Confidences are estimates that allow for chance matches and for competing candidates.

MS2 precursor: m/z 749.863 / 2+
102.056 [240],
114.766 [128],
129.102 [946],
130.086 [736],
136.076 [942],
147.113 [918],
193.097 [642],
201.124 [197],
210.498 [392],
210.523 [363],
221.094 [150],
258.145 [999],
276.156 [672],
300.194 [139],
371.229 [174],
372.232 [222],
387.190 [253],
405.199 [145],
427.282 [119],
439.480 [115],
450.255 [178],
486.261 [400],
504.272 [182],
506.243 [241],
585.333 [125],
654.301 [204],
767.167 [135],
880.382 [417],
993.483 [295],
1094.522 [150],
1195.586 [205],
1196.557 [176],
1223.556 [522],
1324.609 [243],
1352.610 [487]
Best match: GYYNRPELTEEK, probability 0.99
Mods: none | Calculated monoisotopic mass: 1497.7100 Da | Share of listed intensity explained: 72% | Bonds covered: 7 of 11 | From protein: Surfactin synthase subunit 1 (srfAA, P27206)
Annotation: 102.056 (E immonium), 129.102 (y1-H2O), 130.086 (y1-NH3), 136.076 (Y immonium), 147.113 (y1), 193.097 (a2), 221.094 (b2), 258.145 (y2-H2O), 276.156 (y2), 387.190 (y3-H2O), 405.199 (y3), 506.243 (y4), 654.301 (b5), 880.382 (b7), 993.483 (b8), 1094.522 (b9), 1223.556 (b10), 1352.610 (b11)

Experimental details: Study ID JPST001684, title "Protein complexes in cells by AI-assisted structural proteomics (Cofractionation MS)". The sample derives from Bacillus subtilis subsp. subtilis str. 168. Sample details: strain: 168. The protein sample was treated with trypsin for digestion. Acquisition instrument: Q Exactive.